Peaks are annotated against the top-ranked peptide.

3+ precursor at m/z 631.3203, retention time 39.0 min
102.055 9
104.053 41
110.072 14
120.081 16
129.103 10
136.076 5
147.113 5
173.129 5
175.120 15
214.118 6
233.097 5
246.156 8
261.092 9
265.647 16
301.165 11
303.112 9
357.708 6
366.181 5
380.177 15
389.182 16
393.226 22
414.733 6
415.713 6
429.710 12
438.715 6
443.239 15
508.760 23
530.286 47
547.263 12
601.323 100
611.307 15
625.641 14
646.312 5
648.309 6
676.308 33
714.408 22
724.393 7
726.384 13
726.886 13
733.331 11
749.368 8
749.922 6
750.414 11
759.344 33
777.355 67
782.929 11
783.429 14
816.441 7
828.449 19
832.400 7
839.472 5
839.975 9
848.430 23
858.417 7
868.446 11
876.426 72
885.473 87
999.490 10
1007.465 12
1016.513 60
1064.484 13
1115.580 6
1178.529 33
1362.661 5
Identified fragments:
102.055  imm. E
104.053  imm. M
110.072  imm. H
120.081  imm. F
175.120  y1
246.156  y2
265.647  y4^2
301.165  y5^2
303.112  internal-MGN
357.708  y6^2
380.177  b7-H2O^2
389.182  b7^2
393.226  y3
414.733  y7^2
429.710  b8-H2O^2
438.715  b8^2
443.239  y8^2
508.760  y9^2
530.286  y4
547.263  b5
601.323  y5
625.641  p-NH3^3
646.312  b12^2
648.309  a6
676.308  b6
714.408  y6
759.344  b7-H2O
777.355  b7
828.449  y7
848.430  a8
858.417  b8-H2O
868.446  y8-NH3
876.426  b8
885.473  y8
999.490  y9-NH3
1007.465  b9
1016.513  y9
1064.484  b10
1115.580  y10
1178.529  b11
1362.661  b13
Potential peptides:
1. GRDAFETVMGNIAHFAR [0.99]
Mods: none | Molecular formula: C82H126N26O24S | Calculated mass: 1890.9159 Da | Matched intensity: 83% | Bonds covered: 12 of 16 | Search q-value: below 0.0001 | Source protein: Radical SAM domain protein (DVU_3004, Q726V2) | Stretches of unproven order: G1-F5

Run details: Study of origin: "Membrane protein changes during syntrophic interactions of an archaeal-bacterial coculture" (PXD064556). The study's record names Nitratidesulfovibrio vulgaris str. Hildenborough and Methanococcus maripaludis S2. Sample details: material: whole cells; medium: CCMA medium, anaerobic, 37 °C; time: stationary phase. Protein cleavage by trypsin. Instrument: Orbitrap Exploris 480; fragmentation: HCD.